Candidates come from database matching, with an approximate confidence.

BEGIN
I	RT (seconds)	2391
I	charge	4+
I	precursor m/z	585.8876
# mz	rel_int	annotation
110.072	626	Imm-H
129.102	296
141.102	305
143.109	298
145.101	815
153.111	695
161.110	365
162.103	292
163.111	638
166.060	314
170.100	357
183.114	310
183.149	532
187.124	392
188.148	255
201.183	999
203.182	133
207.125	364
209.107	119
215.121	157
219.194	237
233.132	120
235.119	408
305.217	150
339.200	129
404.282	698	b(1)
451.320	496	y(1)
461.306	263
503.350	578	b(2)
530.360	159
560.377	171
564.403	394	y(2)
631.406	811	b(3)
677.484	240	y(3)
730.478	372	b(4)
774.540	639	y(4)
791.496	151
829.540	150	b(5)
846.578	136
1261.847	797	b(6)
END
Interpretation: [iTRAQ8plex]-VVQVVK[iTRAQ8plex]PHAPLIK[iTRAQ8plex] [near certain]
PTMs: an iTRAQ 8-plex tag on the N-terminus, an iTRAQ 8-plex tag on K6 and an iTRAQ 8-plex tag on K13
Elemental formula: C89[13C]21H190N27[15N]3O24
Theoretical neutral mass: 2339.5185 Da
Precursor mass error: +1.2 ppm
Matched intensity: 38%
Backbone bonds with an ion: 10 of 12
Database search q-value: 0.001

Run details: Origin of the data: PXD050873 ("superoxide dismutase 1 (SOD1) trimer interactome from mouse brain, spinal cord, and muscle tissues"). The sample derives from Mus musculus. Conditions of this sample: genotype: wild type; material: skeletal muscle; extract: bead-bound proteins from SOD1 pull-down. Peptides were generated by digestion with trypsin. Spectra from 5800 TOF/TOF.